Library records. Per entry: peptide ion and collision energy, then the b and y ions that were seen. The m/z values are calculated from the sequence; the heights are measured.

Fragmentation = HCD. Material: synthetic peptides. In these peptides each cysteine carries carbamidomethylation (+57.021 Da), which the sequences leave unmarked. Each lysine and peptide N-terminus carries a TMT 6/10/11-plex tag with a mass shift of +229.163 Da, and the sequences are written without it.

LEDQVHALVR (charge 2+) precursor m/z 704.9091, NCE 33
BEGIN PEAKS
175.119 ... 93 y1
274.187 ... 7 y2
343.254 ... 31 b1
387.271 ... 8 y3
458.309 ... 10 y4
472.297 ... 25 b2
476.258 ... 74 b6^2
511.777 ... 97 b7^2
568.319 ... 47 b8^2
587.324 ... 100 b3
595.367 ... 19 y5
617.853 ... 26 b9^2
694.436 ... 13 y6
715.382 ... 31 b4
814.451 ... 49 b5
822.494 ... 83 y7
937.521 ... 26 y8
951.510 ... 19 b6
1022.547 ... 22 b7
1066.564 ... 37 y9
1135.631 ... 14 b8
1234.699 ... 25 b9
END PEAKS

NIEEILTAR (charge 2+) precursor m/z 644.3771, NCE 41
BEGIN PEAKS
175.119 ... 59 y1
246.156 ... 10 y2
344.213 ... 43 b1
347.204 ... 7 y3
457.297 ... 21 b2
460.288 ... 7 y4
573.372 ... 19 y5
586.340 ... 37 b3
702.414 ... 15 y6
715.382 ... 100 b4
828.466 ... 38 b5
831.457 ... 11 y7
941.551 ... 8 b6
944.541 ... 10 y8
END PEAKS

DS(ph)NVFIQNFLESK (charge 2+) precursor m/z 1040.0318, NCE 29
BEGIN PEAKS
345.197 ... 89 b1
376.276 ... 55 y1
463.308 ... 100 y2
512.195 ... 48 b2
592.350 ... 54 y3
626.238 ... 11 b3
705.434 ... 38 y4
725.307 ... 80 b4
852.503 ... 38 y5
872.375 ... 48 b5
966.546 ... 55 y6
985.459 ... 66 b6
1094.604 ... 84 y7
1113.518 ... 37 b7
1207.688 ... 55 y8
1227.561 ... 18 b8
1354.757 ... 89 y9
1374.629 ... 8 b9
1453.825 ... 14 y10
1567.868 ... 44 y11
1616.756 ... 16 b11
1734.867 ... 17 y12
END PEAKS

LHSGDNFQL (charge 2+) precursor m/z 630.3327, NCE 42
BEGIN PEAKS
132.102 ... 7 y1
260.160 ... 3 y2
312.687 ... 18 b4^2
343.254 ... 52 b1
370.200 ... 100 b5^2
427.222 ... 71 b6^2
480.313 ... 58 b2
500.756 ... 16 b7^2
567.345 ... 13 b3
624.367 ... 6 b4
739.394 ... 27 b5
853.437 ... 28 b6
1000.505 ... 2 b7
END PEAKS

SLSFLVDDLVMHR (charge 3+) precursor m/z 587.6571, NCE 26
BEGIN PEAKS
175.119 ... 14 y1
222.113 ... 2 y3^2
271.647 ... 6 y4^2
312.178 ... 19 y2
328.189 ... 19 y5^2
385.703 ... 17 y6^2
430.286 ... 2 b2
443.218 ... 85 y3
492.750 ... 31 y8^2
517.318 ... 15 b3
542.287 ... 64 y4
549.292 ... 11 y9^2
622.826 ... 2 y10^2
655.371 ... 21 y5
664.387 ... 100 b4
770.398 ... 24 y6
777.471 ... 93 b5
793.926 ... 6 b12^2
876.539 ... 11 b6
885.425 ... 67 y7
984.493 ... 23 y8
991.566 ... 5 b7
1097.577 ... 2 y9
1106.593 ... 19 b8
1219.677 ... 3 b9
END PEAKS